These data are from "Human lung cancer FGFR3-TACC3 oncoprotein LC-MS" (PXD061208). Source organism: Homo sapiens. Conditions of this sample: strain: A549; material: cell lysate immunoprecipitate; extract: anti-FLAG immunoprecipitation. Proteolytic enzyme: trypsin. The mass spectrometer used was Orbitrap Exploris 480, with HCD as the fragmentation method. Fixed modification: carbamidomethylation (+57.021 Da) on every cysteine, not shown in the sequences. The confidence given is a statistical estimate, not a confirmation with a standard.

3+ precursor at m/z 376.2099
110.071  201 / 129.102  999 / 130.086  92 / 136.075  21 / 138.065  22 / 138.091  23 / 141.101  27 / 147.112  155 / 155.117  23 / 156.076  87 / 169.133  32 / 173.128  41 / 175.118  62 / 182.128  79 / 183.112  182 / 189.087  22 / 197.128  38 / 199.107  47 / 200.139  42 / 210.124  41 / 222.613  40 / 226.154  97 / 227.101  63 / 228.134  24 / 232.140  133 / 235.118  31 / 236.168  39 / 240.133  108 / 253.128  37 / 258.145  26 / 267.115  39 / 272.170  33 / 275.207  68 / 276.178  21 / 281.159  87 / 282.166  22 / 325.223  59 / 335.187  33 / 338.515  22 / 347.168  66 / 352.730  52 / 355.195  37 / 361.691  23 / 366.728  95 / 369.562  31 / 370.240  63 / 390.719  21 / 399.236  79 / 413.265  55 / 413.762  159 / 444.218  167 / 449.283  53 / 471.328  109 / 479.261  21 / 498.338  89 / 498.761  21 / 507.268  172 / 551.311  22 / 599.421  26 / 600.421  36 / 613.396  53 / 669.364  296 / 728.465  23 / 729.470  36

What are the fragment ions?
173.13 -> a2 | 175.12 -> y1 | 183.11 -> b2-H2O | 222.61 -> y4(2+) | 232.14 -> y2 | 335.19 -> y6(2+) | 338.52 -> y9(3+) | 347.17 -> y3 | 355.20 -> int EKP | 390.72 -> y7-NH3(2+) | 399.24 -> y7(2+) | 444.22 -> y4 | 498.76 -> y9-NH3(2+) | 507.27 -> y9(2+) | 669.36 -> y6

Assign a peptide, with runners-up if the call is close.
1. LSEKPKPN[Deamidated]GR (0.99)